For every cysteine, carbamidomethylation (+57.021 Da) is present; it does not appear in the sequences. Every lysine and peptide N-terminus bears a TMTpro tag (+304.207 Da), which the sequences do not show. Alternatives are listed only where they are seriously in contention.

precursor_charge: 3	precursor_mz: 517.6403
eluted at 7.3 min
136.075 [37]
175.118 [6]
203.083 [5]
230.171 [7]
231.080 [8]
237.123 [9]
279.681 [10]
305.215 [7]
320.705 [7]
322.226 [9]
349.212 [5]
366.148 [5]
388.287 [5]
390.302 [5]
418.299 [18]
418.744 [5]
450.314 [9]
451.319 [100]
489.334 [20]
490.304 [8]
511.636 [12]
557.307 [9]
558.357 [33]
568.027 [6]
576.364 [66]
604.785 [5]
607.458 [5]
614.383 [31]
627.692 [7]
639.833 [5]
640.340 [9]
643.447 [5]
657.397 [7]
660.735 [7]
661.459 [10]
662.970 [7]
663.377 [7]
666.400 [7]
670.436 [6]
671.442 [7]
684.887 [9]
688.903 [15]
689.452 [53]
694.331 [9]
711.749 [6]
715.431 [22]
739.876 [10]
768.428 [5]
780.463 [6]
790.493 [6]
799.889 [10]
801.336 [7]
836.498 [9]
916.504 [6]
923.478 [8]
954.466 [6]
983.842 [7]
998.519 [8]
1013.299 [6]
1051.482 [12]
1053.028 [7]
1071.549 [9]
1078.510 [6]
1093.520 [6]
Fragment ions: 136.08 immonium Y, 305.22 cleaved tag, 349.21 y3-18^2+, 390.30 a1, 418.30 b1, 451.32 y1, 489.33 b2, 511.64 p-18^3+, 558.36 b3-18, 576.36 b3, 614.38 y2, 661.46 a4, 671.44 b4-18, 689.45 b4, 715.43 y3
Best hit: LASLM[Oxidation]TYK
How sure: 99%
Modified residues: oxidation on M5; Precursor error: -2.9 ppm; Intensity explained: 54%; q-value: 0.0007

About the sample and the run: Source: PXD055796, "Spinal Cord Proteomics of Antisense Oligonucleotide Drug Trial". The biological source of the sample is Homo sapiens. Post-mortem spinal cord tissue from C9orf72 ALS patients treated with the antisense oligonucleotide BIIB078, untreated C9orf72 ALS cases and controls was profiled by global proteomics to assess target engagement and proteome changes. Samples were TMT-multiplexed in two batches, each fractionated offline by high-pH reversed-phase chromatography. The sample: run type: fraction series; material: spinal cord tissue; extract: high-pH reversed-phase peptide fraction; fraction: 43. The digestion used trypsin. The instrument in this experiment was Orbitrap Astral; ions were fragmented by HCD.